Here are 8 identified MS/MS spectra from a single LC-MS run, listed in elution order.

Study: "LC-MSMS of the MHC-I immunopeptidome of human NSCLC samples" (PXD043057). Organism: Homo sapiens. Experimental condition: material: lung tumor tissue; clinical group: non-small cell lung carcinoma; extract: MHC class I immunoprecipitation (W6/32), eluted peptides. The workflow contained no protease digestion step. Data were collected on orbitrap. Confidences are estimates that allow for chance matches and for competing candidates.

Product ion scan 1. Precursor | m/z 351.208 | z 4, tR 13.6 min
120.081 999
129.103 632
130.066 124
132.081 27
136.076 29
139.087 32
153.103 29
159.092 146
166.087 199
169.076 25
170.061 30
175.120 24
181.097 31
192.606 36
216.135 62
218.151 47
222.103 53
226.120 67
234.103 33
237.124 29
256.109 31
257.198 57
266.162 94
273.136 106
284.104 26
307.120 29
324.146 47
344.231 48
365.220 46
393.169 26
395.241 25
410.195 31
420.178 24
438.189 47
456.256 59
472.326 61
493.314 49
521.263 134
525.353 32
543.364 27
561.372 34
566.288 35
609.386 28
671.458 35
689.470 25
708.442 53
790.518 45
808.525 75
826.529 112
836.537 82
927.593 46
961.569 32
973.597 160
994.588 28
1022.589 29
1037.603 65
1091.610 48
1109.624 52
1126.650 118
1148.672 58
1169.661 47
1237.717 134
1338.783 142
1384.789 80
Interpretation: KNWHKSKKKAF
P(correct): 99%
Alternative assignments: nothing close
Assignments: 120.081 -> F immonium, 159.092 -> W immonium, 166.087 -> y1, 226.120 -> b2-NH3, 237.124 -> y2, 344.231 -> internal-KSK, 365.220 -> y3, 438.189 -> internal-NWH, 472.326 -> internal-KSKK, 493.314 -> y4, 566.288 -> b4, 708.442 -> y6, 836.537 -> y7, 973.597 -> y8, 1037.603 -> b8, 1148.672 -> b9-NH3

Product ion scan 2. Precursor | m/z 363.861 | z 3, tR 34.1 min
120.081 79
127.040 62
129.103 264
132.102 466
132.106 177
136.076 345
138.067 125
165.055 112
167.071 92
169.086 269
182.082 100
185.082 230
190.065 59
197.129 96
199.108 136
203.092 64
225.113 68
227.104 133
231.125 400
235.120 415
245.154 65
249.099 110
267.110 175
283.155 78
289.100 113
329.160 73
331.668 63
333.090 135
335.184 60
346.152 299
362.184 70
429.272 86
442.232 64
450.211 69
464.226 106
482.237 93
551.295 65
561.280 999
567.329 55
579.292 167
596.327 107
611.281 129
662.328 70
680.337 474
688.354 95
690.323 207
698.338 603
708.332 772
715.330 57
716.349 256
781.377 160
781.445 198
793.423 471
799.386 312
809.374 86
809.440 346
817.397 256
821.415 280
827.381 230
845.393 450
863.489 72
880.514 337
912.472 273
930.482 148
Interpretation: HPESKHEIL
P(correct): 99%
Alternative assignments: nothing close
Assignments: 132.102 -> y1, 235.120 -> b2, 346.152 -> b3-H2O, 442.232 -> internal-PESK, 482.237 -> internal-ESKH, 551.295 -> a5, 561.280 -> b5-H2O, 579.292 -> b5, 688.354 -> a6, 698.338 -> b6-H2O, 708.332 -> internal-PESKHE, 716.349 -> b6, 817.397 -> a7, 827.381 -> b7-H2O, 845.393 -> b7

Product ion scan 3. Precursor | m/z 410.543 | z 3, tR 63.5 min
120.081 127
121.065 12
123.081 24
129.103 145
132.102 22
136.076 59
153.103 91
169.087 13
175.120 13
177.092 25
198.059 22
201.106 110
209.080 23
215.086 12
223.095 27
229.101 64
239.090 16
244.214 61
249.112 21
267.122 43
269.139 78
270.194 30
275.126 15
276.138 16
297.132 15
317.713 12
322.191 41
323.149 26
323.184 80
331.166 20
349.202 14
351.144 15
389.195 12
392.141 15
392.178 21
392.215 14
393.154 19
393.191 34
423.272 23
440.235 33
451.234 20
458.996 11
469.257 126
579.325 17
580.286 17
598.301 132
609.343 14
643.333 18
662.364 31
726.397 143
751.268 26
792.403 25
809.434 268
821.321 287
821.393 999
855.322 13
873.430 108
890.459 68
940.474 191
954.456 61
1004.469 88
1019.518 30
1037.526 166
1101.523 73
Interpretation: KPMM[Oxidation]KEFRF
P(correct): 95%
Alternative assignments: KPM[Oxidation]MKEFRF [5%]
The fragments leave the site open.
Assignments, assuming the first: 120.081 -> F immonium, 322.191 -> y2, 440.235 -> b4-CH4SO, 469.257 -> y3, 580.286 -> y4-H2O, 598.301 -> y4, 726.397 -> y5, 809.434 -> y6-CH4SO, 873.430 -> y6, 940.474 -> y7-CH4SO, 1004.469 -> y7, 1037.526 -> y8-CH4SO, 1101.523 -> y8

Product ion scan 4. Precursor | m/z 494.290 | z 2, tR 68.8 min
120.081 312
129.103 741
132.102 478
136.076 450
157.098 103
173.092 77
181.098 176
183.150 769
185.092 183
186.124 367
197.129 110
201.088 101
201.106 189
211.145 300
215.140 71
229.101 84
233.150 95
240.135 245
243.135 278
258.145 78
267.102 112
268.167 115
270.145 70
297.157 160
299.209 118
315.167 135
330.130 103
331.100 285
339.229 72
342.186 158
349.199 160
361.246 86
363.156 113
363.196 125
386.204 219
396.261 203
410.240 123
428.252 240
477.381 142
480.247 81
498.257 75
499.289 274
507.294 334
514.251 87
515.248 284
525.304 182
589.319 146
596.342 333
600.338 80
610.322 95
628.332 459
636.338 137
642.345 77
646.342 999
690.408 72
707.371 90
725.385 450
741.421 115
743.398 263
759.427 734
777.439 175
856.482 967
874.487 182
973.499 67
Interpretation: LPSSIEKTI
P(correct): 99%
Alternative assignments: nothing close
Assignments: 132.102 -> y1, 183.150 -> a2, 211.145 -> b2, 215.140 -> y2-H2O, 233.150 -> y2, 361.246 -> y3, 514.251 -> internal-PSSIE, 642.345 -> internal-PSSIEK, 690.408 -> y6, 759.427 -> y7-H2O, 777.439 -> y7, 856.482 -> b8, 874.487 -> y8

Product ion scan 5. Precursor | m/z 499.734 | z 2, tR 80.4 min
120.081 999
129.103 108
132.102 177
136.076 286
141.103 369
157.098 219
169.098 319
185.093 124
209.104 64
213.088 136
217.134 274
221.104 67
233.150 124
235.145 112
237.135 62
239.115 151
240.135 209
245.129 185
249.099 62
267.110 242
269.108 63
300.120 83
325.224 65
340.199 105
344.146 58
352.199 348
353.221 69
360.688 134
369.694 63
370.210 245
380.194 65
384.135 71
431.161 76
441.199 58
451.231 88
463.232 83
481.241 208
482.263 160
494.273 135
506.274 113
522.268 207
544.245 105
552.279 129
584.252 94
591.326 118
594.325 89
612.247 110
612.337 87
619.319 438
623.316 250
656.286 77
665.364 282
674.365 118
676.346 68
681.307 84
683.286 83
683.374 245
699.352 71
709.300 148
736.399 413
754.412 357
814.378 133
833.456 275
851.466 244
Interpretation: SPDLDMHAL
P(correct): 90%
Alternative assignments: nothing close
Assignments: 132.102 -> y1, 157.098 -> a2, 185.093 -> b2, 300.120 -> b3, 340.199 -> y3, 699.352 -> y6, 814.378 -> y7
Likely also present: FPAAIEHTI [z=2] - 233.150 -> y2, 245.129 -> b2, 370.210 -> y3, 612.337 -> y5, 683.374 -> y6, 754.412 -> y7, 851.466 -> y8

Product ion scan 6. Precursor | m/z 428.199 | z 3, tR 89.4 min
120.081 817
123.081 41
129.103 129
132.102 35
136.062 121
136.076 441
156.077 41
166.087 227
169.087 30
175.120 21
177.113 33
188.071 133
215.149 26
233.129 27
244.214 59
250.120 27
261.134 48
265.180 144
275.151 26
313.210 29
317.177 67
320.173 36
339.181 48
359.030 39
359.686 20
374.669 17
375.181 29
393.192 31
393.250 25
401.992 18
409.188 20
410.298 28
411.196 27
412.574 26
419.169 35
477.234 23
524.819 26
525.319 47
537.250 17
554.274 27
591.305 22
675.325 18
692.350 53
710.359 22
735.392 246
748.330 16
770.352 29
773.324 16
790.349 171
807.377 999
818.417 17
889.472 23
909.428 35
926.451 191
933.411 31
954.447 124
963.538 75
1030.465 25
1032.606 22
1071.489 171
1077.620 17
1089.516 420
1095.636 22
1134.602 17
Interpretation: RYTDRDFYF
P(correct): 98%
Alternative assignments: nothing close
Assignments: 120.081 -> F immonium, 136.076 -> Y immonium, 166.087 -> y1, 320.173 -> b2, 675.325 -> b5-NH3, 692.350 -> b5, 790.349 -> b6-NH3, 807.377 -> b6, 926.451 -> a7, 954.447 -> b7

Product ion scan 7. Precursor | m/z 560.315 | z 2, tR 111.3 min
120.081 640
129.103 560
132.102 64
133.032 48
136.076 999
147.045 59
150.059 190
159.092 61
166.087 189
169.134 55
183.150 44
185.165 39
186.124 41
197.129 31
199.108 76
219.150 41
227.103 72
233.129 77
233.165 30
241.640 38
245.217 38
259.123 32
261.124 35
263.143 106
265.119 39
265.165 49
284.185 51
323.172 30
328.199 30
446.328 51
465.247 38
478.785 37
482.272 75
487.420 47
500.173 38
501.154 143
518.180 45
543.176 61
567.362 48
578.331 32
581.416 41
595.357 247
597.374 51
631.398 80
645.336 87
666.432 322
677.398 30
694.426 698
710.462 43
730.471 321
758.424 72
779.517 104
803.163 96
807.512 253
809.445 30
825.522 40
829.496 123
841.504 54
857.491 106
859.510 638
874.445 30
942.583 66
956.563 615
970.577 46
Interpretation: YPEVRIVLM
P(correct): 99%
Alternative assignments: nothing close
Assignments: 136.076 -> Y immonium, 150.059 -> y1, 199.108 -> internal-PE-CO, 227.103 -> internal-PE, 233.129 -> a2, 261.124 -> b2, 263.143 -> y2, 323.172 -> b5^2, 478.785 -> y8^2, 482.272 -> internal-PEVR, 595.357 -> internal-PEVRI, 631.398 -> y5, 645.336 -> b5, 694.426 -> internal-PEVRIV, 730.471 -> y6, 758.424 -> b6, 829.496 -> a7, 841.504 -> y7-H2O, 857.491 -> b7, 859.510 -> y7, 942.583 -> a8, 956.563 -> y8, 970.577 -> b8

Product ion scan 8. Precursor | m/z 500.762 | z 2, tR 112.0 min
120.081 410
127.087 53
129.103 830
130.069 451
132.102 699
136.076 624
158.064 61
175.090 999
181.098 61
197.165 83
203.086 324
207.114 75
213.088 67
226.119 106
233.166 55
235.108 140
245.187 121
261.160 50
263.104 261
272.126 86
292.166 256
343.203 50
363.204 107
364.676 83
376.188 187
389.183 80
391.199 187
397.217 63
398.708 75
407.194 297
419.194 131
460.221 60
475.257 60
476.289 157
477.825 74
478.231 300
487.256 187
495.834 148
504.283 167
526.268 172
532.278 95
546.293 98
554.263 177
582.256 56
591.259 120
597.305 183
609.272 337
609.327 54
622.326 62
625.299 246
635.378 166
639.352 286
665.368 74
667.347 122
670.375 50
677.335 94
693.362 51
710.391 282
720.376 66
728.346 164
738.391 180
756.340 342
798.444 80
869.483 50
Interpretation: MAYKDFLL
P(correct): 99%
Alternative assignments: nothing close
Assignments: 120.081 -> F immonium, 132.102 -> y1, 136.076 -> Y immonium, 175.090 -> a2, 203.086 -> b2, 245.187 -> y2, 363.204 -> internal-AYK, 376.188 -> internal-DFL, 391.199 -> internal-KDF, 407.194 -> internal-YKD, 478.231 -> internal-AYKD, 504.283 -> internal-KDFL, 554.263 -> internal-YKDF, 591.259 -> b5-H2O, 609.272 -> b5, 635.378 -> y5, 728.346 -> a6, 756.340 -> b6, 798.444 -> y6, 869.483 -> y7